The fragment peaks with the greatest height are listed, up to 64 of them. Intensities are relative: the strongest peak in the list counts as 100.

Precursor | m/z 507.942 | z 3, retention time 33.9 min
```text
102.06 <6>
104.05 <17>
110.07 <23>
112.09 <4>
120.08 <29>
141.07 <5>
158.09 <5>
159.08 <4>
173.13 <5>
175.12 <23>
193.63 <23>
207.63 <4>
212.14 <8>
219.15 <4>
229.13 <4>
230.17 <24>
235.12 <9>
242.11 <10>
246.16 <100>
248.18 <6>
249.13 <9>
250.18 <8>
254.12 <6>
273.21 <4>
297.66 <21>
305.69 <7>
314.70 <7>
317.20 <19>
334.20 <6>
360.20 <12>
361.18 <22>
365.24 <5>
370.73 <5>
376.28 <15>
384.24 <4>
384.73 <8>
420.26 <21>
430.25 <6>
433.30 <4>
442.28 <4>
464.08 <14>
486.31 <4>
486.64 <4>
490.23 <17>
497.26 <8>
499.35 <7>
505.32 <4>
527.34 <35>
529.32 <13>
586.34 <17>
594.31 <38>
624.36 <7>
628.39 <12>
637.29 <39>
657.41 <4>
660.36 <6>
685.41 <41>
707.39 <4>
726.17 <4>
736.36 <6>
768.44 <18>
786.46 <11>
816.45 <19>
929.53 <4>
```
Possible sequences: {"(tmt)-SPITGTVFEN(deam)AR": 0.99}
Modified residues: a TMT 6/10/11-plex tag on the N-terminus and deamidation on N10; Backbone bonds with an ion: 10 of 11; Neutral mass: 1520.804 Da
Peak assignments:
```text
102.06 <6> <imm(E)>
104.05 <17> <none>
110.07 <23> <none>
112.09 <4> <imm(R-NH3)>
120.08 <29> <imm(F)>
141.07 <5> <internal TG-H2O>
158.09 <5> <y(1)-NH3>
159.08 <4> <internal TG>
173.13 <5> <none>
175.12 <23> <y(1)>
193.63 <23> <none>
207.63 <4> <none>
212.14 <8> <none>
219.15 <4> <none>
229.13 <4> <y(2)-NH3>
230.17 <24> <cleaved tag>
235.12 <9> <none>
242.11 <10> <none>
246.16 <100> <y(2)>
248.18 <6> <none>
249.13 <9> <none>
250.18 <8> <none>
254.12 <6> <none>
273.21 <4> <none>
297.66 <21> <none>
305.69 <7> <none>
314.70 <7> <none>
317.20 <19> <b(1)>
334.20 <6> <none>
360.20 <12> <none>
361.18 <22> <y(3)>
365.24 <5> <none>
370.73 <5> <none>
376.28 <15> <none>
384.24 <4> <none>
384.73 <8> <none>
420.26 <21> <none>
430.25 <6> <none>
433.30 <4> <none>
442.28 <4> <none>
464.08 <14> <none>
486.31 <4> <none>
486.64 <4> <none>
490.23 <17> <y(4)>
497.26 <8> <none>
499.35 <7> <a(3)>
505.32 <4> <none>
527.34 <35> <b(3)>
529.32 <13> <none>
586.34 <17> <none>
594.31 <38> <y(11)-H2O++>
624.36 <7> <none>
628.39 <12> <b(4)>
637.29 <39> <y(5)>
657.41 <4> <a(5)>
660.36 <6> <none>
685.41 <41> <b(5)>
707.39 <4> <none>
726.17 <4> <none>
736.36 <6> <y(6)>
768.44 <18> <b(6)-H2O>
786.46 <11> <b(6)>
816.45 <19> <none>
929.53 <4> <none>
```

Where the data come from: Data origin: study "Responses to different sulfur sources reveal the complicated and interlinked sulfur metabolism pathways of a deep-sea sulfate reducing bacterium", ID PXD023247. The sample comes from Oceanidesulfovibrio marinus. Conditions of this sample: run type: fraction series; strain: CS1; material: cells. The protein sample was treated with trypsin for digestion. Spectra from Q Exactive Plus, fragmentation method HCD.